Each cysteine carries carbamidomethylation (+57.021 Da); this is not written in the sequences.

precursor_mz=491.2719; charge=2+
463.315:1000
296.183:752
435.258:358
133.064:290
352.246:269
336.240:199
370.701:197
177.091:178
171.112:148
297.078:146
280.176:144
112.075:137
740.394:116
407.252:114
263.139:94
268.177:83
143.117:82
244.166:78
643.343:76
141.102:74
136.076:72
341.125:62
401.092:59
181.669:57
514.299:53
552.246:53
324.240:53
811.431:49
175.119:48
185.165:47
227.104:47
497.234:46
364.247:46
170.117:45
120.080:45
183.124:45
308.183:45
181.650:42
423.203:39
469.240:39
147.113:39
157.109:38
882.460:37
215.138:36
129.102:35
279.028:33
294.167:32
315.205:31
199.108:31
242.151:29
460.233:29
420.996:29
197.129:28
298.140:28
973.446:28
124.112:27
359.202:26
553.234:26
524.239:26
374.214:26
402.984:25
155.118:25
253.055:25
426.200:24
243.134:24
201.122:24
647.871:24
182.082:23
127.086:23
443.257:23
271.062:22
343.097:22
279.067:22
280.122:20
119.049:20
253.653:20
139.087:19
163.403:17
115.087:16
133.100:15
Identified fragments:
m/z 147.113: y1 +K
m/z 244.166: y2 +P
m/z 315.205: y3 +A
m/z 443.257: y5 +GA
m/z 514.299: y6 +A
m/z 643.343: y7 +E
m/z 740.394: y8 +P
m/z 370.701: y8(2+)
m/z 811.431: y9 +A
m/z 882.460: y10 +A
m/z 171.112: b2 +VA
m/z 242.151: b3 +A
m/z 129.102: y1-H2O
m/z 143.117: a2
Call: VAAPEAGAAPK
Chance of being right: 90%
Modifications: none
Monoisotopic mass: 980.5291 Da
Precursor mass error: +0.2 ppm
Intensity explained: 15%
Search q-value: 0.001
Order not shown by the fragments: G7-A8

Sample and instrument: The sample derives from Mycobacterium tuberculosis H37Rv. The protein sample was treated with trypsin for digestion. MS instrument: Orbitrap Eclipse.